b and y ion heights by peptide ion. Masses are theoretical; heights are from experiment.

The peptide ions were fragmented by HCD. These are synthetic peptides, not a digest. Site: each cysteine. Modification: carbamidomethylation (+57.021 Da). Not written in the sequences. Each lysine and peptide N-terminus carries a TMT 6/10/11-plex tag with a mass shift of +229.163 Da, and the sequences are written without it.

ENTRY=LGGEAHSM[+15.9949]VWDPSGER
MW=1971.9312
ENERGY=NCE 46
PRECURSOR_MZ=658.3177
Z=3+
175.119, 250 <y1+>
304.162, 20 <y2+>
343.254, 100 <b1+>
361.183, 50 <y3+>
397.722, 140 <b6++>
400.276, 70 <b2+>
441.238, 120 <b7++>
448.215, 40 <y4+>
457.297, 150 <b3+>
514.755, 10 <b8++>
545.268, 999 <y5+>
586.340, 799 <b4+>
657.377, 569 <b5+>
660.295, 20 <y6+>
794.436, 20 <b6+>
846.374, 20 <y7+>
945.442, 20 <y8+>

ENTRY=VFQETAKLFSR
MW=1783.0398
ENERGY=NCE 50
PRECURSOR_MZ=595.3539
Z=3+
175.119, 779 <y1+>
262.151, 170 <y2+>
329.239, 999 <b1+>
409.219, 160 <y3+>
475.803, 10 <y6++>
476.307, 569 <b2+>
522.303, 140 <y4+>
604.366, 340 <b3+>
631.879, 50 <b7++>
728.411, 10 <y10++>
733.408, 230 <b4+>
834.456, 130 <b5+>
905.493, 70 <b6+>
1051.646, 30 <y7+>
1180.689, 20 <y8+>

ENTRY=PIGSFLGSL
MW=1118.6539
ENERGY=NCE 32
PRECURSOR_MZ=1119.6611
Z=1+
327.223, 80 <b1+>
440.307, 999 <b2+>
497.328, 480 <b3+>
584.361, 749 <b4+>
731.429, 739 <b5+>
844.513, 420 <b6+>
901.534, 180 <b7+>
988.567, 120 <b8+>

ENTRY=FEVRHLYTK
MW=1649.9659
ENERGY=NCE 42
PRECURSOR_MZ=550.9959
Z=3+
376.276, 781 <y1+>
377.239, 282 <b1+>
381.229, 333 <b4++>
445.768, 90 <y5++>
449.758, 77 <b5++>
477.323, 653 <y2+>
506.281, 819 <b2+>
573.353, 487 <y7++>
587.832, 77 <b7++>
605.350, 295 <b3+>
637.875, 115 <y8++>
640.387, 999 <y3+>
753.471, 435 <y4+>
761.451, 102 <b4+>
890.530, 230 <y5+>

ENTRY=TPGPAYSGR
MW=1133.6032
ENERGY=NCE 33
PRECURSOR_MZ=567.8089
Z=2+
175.119, 130 <y1+>
232.140, 30 <y2+>
319.172, 30 <y3+>
325.666, 30 <y6++>
331.218, 999 <b1+>
402.704, 60 <y8++>
482.236, 20 <y4+>
485.292, 80 <b3+>
650.326, 50 <y6+>
653.382, 160 <b5+>
707.347, 50 <y7+>
804.400, 909 <y8+>
816.445, 80 <b6+>
903.477, 30 <b7+>
960.499, 50 <b8+>

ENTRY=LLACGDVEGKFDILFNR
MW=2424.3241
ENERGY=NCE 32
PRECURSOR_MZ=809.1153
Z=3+
175.119, 363 <y1+>
343.254, 726 <b1+>
436.230, 91 <y3+>
456.338, 454 <b2+>
527.375, 363 <b3+>
549.314, 182 <y4+>
662.398, 999 <y5+>
669.890, 454 <y9++>
687.406, 91 <b4+>
734.411, 91 <y10++>
751.426, 182 <b10++>
777.425, 91 <y6+>
783.946, 726 <y11++>
824.960, 91 <b11++>
859.455, 818 <b6+>
869.970, 91 <y13++>
882.474, 999 <b12++>
924.494, 182 <y7+>
939.016, 272 <b13++>
949.985, 182 <y14++>
958.523, 91 <b7+>
985.504, 363 <y15++>
995.558, 182 <b14++>
1042.046, 363 <y16++>
1069.092, 91 <b15++>
1087.566, 182 <b8+>
1126.114, 272 <b16++>

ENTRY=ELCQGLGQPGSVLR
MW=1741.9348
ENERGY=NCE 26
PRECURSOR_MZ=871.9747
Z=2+
175.119, 589 <y1+>
288.203, 120 <y2+>
359.213, 799 <b1+>
387.271, 70 <y3+>
472.297, 509 <b2+>
474.303, 50 <y4+>
531.325, 40 <y5+>
628.378, 999 <y6+>
632.328, 340 <b3+>
636.330, 10 <y12++>
692.872, 20 <y13++>
756.436, 110 <y7+>
760.386, 340 <b4+>
813.458, 410 <y8+>
817.408, 210 <b5+>
926.542, 90 <y9+>
930.492, 350 <b6+>
983.563, 320 <y10+>
987.513, 140 <b7+>
1111.622, 170 <y11+>
1115.572, 769 <b8+>
1269.646, 20 <b10+>
1271.652, 250 <y12+>
1356.678, 40 <b11+>
1384.737, 270 <y13+>
1455.746, 50 <b12+>
1568.830, 140 <b13+>